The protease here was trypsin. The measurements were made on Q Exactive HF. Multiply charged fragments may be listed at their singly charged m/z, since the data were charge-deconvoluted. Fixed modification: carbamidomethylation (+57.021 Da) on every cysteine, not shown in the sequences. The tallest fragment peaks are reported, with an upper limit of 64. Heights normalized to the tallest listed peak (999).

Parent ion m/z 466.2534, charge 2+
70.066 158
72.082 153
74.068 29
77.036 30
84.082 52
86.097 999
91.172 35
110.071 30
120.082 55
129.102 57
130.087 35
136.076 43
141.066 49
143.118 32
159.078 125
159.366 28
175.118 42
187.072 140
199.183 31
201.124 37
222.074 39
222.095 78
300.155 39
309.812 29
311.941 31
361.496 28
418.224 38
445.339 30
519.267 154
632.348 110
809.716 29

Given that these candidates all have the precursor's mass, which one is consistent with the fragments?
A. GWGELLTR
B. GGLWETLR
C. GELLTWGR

The answer is GELLTWGR, option C. Matches among the b and y ions: 1 for A, 1 for B and 6 for C.

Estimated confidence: 99%
Fragment ions:
86.097 L/I immonium
159.078 a2
175.118 y1
187.072 b2
300.155 b3
418.224 y3
519.267 y4
632.348 y5